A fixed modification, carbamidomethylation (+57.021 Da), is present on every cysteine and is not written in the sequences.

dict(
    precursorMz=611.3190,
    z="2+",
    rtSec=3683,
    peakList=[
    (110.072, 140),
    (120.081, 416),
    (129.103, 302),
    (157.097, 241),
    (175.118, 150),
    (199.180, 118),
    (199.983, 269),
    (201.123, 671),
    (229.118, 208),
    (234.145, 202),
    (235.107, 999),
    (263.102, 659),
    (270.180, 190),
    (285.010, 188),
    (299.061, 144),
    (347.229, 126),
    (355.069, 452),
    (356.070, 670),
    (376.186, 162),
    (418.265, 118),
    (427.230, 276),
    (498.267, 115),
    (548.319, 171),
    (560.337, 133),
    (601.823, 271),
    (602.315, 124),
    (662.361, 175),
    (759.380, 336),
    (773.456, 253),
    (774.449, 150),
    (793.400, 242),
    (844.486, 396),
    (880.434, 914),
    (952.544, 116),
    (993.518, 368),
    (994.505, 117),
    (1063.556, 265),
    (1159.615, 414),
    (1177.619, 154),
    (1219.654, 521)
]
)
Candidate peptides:
1) DIISMNPLYR, probability 99%
PTMs: none
Chemical formula: C54H88N14O16S
Mass error: +0.9 ppm
Intensity explained: 25%
Bond coverage: 6 of 9
From protein: Lon protease homolog, mitochondrial (409459, A0A7M7IKX3)
Position in protein: 337-346
Taxon: Apis mellifera
Observed mass: 1220.623 Da
Stretches of unproven order: D1-I2, P7-Y9
What each peak is: 175.118 y1, 201.123 a2, 229.118 b2, 548.319 y4, 602.315 precursor-H2O++, 662.361 y5, 793.400 y6, 880.434 y7, 993.518 y8

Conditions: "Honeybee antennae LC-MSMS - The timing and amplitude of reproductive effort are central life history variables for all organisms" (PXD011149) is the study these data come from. Sample source (organism): Apis mellifera. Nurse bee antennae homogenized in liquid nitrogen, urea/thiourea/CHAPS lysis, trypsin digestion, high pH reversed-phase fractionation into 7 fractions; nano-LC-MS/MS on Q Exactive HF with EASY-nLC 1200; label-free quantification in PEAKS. The digest was prepared with trypsin.